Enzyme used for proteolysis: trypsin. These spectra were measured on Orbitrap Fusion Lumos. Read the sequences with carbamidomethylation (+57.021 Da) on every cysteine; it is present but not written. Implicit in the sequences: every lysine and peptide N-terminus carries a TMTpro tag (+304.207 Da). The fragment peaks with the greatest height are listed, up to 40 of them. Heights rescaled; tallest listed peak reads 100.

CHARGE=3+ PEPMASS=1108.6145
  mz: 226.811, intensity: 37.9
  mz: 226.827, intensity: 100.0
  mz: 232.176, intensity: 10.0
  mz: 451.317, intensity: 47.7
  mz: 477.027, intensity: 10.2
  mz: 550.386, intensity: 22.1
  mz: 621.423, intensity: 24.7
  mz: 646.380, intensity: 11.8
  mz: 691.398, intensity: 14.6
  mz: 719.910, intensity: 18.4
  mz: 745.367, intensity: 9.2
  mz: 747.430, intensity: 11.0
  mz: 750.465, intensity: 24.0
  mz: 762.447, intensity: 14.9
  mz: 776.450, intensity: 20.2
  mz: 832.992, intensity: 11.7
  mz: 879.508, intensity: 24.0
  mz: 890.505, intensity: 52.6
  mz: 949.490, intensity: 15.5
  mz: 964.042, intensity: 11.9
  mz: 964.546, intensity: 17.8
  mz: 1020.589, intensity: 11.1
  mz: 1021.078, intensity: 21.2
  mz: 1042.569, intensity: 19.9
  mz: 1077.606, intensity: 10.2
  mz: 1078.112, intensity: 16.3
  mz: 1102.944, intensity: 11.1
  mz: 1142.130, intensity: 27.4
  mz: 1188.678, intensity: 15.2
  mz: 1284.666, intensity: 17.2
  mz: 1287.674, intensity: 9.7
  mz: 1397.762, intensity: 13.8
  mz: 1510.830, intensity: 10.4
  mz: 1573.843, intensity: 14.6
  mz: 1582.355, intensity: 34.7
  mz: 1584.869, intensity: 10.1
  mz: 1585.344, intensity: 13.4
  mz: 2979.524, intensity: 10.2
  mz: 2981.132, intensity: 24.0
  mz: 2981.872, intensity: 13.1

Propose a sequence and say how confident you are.
GANVTSDKGIIDFLNQYEEAVK
Assignment confidence: near certain, 99%

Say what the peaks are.
451.317 = y1 | 550.386 = y2 | 621.423 = y3 | 646.380 = b4 | 691.398 = b8 2+ | 719.910 = b9 2+ | 747.430 = b5 | 750.465 = y4 | 776.450 = b10 2+ | 832.992 = b11 2+ | 879.508 = y5 | 890.505 = b12 2+ | 949.490 = b7 | 964.042 = b13 2+ | 964.546 = b13 2+ isotope | 1020.589 = b14 2+ | 1042.569 = y6 | 1077.606 = b15 2+ | 1078.112 = b15 2+ isotope | 1102.944 = p-NH3 3+ | 1284.666 = y8 | 1287.674 = b18 2+ | 1397.762 = y9

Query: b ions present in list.
b4, b5, b7, b8, b9, b10, b11, b12, b13, b14, b15 and b18.

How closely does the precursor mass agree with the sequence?
The m/z should be 1108.6150 in theory, so the error is -0.4 ppm.

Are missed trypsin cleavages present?
Yes: after K8 (1 in all).